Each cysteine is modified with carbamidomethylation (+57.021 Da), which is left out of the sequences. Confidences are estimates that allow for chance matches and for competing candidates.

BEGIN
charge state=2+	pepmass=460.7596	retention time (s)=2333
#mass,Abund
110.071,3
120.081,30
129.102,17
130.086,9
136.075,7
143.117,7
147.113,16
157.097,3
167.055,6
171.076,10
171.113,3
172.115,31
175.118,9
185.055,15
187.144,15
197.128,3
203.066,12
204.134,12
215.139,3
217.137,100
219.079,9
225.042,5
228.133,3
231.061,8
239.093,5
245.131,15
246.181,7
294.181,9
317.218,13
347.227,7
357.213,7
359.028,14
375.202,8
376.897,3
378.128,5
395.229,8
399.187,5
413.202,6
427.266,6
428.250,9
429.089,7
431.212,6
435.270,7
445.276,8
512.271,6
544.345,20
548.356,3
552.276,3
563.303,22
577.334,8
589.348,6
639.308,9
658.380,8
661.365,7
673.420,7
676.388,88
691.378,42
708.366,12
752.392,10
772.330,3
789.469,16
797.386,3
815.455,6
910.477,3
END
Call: MILTDTVK
Certainty: 99%
Next best: none in contention
Formula: C40H73N9O13S; Monoisotopic mass: 919.5049 Da; Error: -0.2 ppm; Cleavages seen: 6 of 7; Source protein: Dedicator of cytokinesis protein 6 (DOCK6, Q96HP0); Protein's organism: Homo sapiens; Stretches of unproven order: T4-D5
Peak labels:
217.14 → a2
676.39 → y6
563.30 → y5
129.10 → y1-H2O
147.11 → y1
789.47 → y7
245.13 → b2
130.09 → y1-NH3
658.38 → y6-H2O
246.18 → y2
347.23 → y3
431.21 → internal LTDT

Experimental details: Species: Homo sapiens. The method of fragmentation was HCD.